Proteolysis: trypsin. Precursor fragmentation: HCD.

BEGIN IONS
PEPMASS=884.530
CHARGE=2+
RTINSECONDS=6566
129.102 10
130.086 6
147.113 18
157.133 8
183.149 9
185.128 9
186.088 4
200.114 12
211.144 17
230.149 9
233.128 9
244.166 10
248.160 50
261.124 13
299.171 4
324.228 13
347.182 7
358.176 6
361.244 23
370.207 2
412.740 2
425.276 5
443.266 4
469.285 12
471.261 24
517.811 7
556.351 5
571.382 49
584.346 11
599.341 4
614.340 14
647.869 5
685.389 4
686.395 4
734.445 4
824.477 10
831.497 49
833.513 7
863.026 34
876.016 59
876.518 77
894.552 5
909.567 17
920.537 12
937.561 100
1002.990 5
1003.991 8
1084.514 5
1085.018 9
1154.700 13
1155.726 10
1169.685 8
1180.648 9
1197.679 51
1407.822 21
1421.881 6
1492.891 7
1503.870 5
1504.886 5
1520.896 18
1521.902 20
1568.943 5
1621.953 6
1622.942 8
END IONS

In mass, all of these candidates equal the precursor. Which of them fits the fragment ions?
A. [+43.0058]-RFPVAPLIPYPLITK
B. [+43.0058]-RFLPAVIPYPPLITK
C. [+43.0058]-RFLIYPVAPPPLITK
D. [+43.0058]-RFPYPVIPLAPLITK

[+43.0058]-RFPVAPLIPYPLITK, labeled A. Number of matched b and y ions: 22 for A, 17 for B, 14 for C and 14 for D.

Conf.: almost certain, 99%
Matched peaks:
| m/z | ion |
|---|---|
| 147.113 | y1 +K |
| 248.160 | y2 +T |
| 361.244 | y3 +I |
| 571.382 | y5 +PL |
| 734.445 | y6 +Y |
| 831.497 | y7 +P |
| 1421.881 | y13 |
| 1568.943 | y14 +F |
| 200.114 | b1 +[+43.0058]-R |
| 347.182 | b2 +F |
| 614.340 | b5 +PVA |
| 824.477 | b7 +PL |
| 412.740 | b7++ |
| 937.561 | b8 +I |
| 469.285 | b8++ |
| 517.811 | b9++ +P |
| 1197.679 | b10 +Y |
| 599.341 | b10++ |
| 647.869 | b11++ +P |
| 1407.822 | b12 +L |
| 1520.896 | b13 +I |
| 1621.953 | b14 +T |
| 129.102 | y1-H2O |
| 130.086 | y1-NH3 |
| 230.149 | y2-H2O |
| 920.537 | b8-NH3 |
| 1180.648 | b10-NH3 |
| 1503.870 | b13-NH3 |
| 909.567 | a8 |
| 1169.685 | a10 |
| 876.016 | precursor-NH3++ |
| 183.149 | PL-CO internal |
| 211.144 | PL internal |
| 233.128 | PY-CO internal |
| 261.124 | PY internal |
| 324.228 | PLI internal |
| 358.176 | PYP internal |
| 425.276 | PLIT internal |
| 471.261 | IPYP internal |
| 584.346 | PLIPY internal |
| 685.389 | PYPLIT internal |
| 876.518 | precursor-NH3++ iso1 |
| 1504.886 | b13-NH3 iso1 |
| 1521.902 | b13 iso1 |